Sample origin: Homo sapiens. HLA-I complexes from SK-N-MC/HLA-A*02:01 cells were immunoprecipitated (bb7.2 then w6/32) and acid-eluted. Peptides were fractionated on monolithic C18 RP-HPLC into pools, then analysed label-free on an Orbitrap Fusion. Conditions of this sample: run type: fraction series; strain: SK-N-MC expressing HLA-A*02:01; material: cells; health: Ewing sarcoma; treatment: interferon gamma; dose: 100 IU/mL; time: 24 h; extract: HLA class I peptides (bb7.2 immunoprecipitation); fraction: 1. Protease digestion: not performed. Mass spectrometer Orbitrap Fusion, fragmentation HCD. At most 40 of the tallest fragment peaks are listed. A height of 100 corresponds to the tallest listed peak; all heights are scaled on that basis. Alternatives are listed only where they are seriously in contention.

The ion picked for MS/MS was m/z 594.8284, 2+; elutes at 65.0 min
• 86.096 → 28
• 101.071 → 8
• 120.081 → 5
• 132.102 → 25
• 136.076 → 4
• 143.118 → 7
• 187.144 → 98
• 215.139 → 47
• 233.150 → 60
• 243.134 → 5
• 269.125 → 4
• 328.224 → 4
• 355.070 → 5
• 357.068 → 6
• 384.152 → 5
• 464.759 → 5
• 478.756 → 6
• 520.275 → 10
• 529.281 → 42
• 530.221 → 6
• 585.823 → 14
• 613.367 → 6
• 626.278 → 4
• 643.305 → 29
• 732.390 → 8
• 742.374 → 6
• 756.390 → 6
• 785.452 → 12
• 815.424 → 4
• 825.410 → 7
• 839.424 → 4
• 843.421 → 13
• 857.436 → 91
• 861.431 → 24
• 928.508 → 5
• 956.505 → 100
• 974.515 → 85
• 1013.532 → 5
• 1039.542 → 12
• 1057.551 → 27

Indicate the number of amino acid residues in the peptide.
Peptide length = 10 residues.

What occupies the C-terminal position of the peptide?
L/I = leucine or isoleucine.

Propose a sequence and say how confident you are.
TLLEREDVTL 99%

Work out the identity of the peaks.
86.096: immonium L/I | 132.102: y(1)+ | 187.144: a(2)+ | 215.139: b(2)+ | 233.150: y(2)+ | 243.134: int(LE) | 328.224: b(3)+ | 478.756: b(8)++ | 520.275: b(9)-H2O++ | 529.281: b(9)++ | 530.221: int(ERED) | 585.823: precursor-H2O++ | 613.367: b(5)+ | 732.390: y(6)+ | 839.424: b(7)-H2O+ | 843.421: y(7)-H2O+ | 857.436: b(7)+ | 861.431: y(7)+ | 928.508: a(8)+ | 956.505: b(8)+ | 974.515: y(8)+ | 1039.542: b(9)-H2O+ | 1057.551: b(9)+

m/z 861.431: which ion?
m/z: 861.431 | Ion: y(7)+ | Description: the last 7 residues (EREDVTL), charge 1+

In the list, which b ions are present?
b2, b3, b5, b7, b8 and b9.

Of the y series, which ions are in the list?
y1, y2, y6, y7 and y8.

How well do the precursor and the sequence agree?
Theoretical m/z 594.8272; mass error +2.1 ppm.